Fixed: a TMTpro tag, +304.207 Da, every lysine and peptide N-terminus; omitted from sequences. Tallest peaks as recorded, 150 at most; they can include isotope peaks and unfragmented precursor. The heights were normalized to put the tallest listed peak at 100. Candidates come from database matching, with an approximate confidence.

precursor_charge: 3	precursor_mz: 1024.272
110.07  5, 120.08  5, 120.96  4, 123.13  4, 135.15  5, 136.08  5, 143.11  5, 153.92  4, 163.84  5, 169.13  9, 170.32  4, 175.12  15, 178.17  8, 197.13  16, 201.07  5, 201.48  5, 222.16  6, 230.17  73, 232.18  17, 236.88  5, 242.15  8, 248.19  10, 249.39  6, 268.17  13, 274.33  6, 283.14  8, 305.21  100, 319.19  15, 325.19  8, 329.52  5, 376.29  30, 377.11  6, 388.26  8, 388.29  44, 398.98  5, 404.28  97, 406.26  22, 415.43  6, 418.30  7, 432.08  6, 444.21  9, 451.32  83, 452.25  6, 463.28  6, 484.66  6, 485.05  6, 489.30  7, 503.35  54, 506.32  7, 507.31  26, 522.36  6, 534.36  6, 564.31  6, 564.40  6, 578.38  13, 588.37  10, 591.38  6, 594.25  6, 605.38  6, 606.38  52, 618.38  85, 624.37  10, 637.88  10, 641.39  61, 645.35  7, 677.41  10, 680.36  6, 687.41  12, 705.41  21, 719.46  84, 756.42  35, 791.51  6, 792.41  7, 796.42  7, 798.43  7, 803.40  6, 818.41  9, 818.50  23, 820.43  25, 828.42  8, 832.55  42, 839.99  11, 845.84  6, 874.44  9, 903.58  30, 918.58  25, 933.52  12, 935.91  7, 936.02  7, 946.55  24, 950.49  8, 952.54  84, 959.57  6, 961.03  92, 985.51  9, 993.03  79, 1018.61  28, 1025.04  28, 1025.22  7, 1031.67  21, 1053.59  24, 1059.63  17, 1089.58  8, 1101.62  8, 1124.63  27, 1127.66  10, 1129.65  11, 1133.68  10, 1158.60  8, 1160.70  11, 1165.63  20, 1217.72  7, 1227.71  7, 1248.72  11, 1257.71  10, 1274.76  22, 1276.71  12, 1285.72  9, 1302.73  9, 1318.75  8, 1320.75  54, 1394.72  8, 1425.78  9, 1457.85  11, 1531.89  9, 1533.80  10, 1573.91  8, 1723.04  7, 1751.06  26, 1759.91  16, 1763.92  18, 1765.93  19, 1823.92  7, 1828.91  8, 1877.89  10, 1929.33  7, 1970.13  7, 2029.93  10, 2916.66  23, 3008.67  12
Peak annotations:
reporter ion 135.15
internal PVA 268.17
cleaved tag 305.21
a1 376.29
b1 404.28
internal DSLQ 444.21
y1 451.32
b2 503.35
internal GTK 591.38
b3 618.38
y2-NH3 624.37
y2 641.39
a4 677.41
b4 705.41
y3 756.42
b5 818.50
b6 946.55
y5 952.54
y6 1053.59
b7 1059.63
y7 1124.63
b9 1217.72
y9-H2O 1302.73
b10 1318.75
y9 1320.75
b11 1751.06
Best hit: VVDSLQLTGTKPVATPVDW[+3.9949]K
Conf.: fairly confident
Competing matches: nothing close
Calculated mass: 3069.7896 Da; Backbone bonds with an ion: 16 of 19; Source protein: Peroxiredoxin-6 (Prdx6, O08709); Taxon: Mus musculus; Neutral mass: 3069.794 Da; Residues whose order the peaks leave open: T8-G9, P12-V13, P16-V17

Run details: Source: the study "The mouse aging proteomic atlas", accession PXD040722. The biological source of the sample is Mus musculus. The digesting enzyme was trypsin. The instrument in this experiment was Orbitrap Fusion Lumos.